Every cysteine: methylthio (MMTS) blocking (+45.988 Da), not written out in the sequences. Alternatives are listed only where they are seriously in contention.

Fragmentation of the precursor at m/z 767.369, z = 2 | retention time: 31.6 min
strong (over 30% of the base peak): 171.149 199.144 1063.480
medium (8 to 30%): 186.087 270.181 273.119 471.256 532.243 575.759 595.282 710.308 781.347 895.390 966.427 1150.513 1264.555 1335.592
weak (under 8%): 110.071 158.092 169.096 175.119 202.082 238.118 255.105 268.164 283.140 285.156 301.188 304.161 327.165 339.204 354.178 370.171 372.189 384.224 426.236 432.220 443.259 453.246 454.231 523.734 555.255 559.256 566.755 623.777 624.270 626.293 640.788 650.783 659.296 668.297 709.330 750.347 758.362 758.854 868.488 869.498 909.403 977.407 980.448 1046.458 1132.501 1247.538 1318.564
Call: VVANSPANADYQER
ID confidence: very high
Mods: none | Monoisotopic mass: 1532.7219 Da | Bond coverage: 12 of 13 | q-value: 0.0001 | Taxon: Rattus norvegicus | Neutral mass: 1532.723 Da
What each peak is:
y_1	175.119
y_2	304.161
y_3	432.220
y_4	595.282
y_5	710.308
y_6	781.347
y_7	895.390
y_8	966.427
y_9	1063.480
y_9^2	532.243
y_10	1150.513
y_10^2	575.759
y_11	1264.555
y_12	1335.592
y_12^2	668.297
b_2	199.144
b_3	270.181
b_4	384.224
b_5	471.256
y_1-NH3	158.092
y_9-NH3	1046.458
y_9-NH3^2	523.734
y_10-H2O	1132.501
y_10-H2O^2	566.755
y_11-NH3	1247.538
y_11-H2O^2	623.777
y_11-NH3^2	624.270
y_12-NH3	1318.564
y_12-H2O^2	659.296
b_5-H2O	453.246
b_5-NH3	454.231
a_2	171.149
a_5	443.259
precursor-H2O^2	758.362
precursor-NH3^2	758.854
PA internal	169.096
AN internal	186.087
NS internal	202.082
ANS internal	273.119
PAN internal	283.140
VAN internal	285.156
PANA internal	354.178
ANSP internal	370.171
VANS internal	372.189

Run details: The sample under study is from Rattus norvegicus. Recorded for this sample: strain: BXH6 recombinant inbred; material: liver; genotype: Tuft1 nonsense mutant. The proteins underwent trypsin digestion. Instrument = Orbitrap Exploris 480; fragmentation = HCD.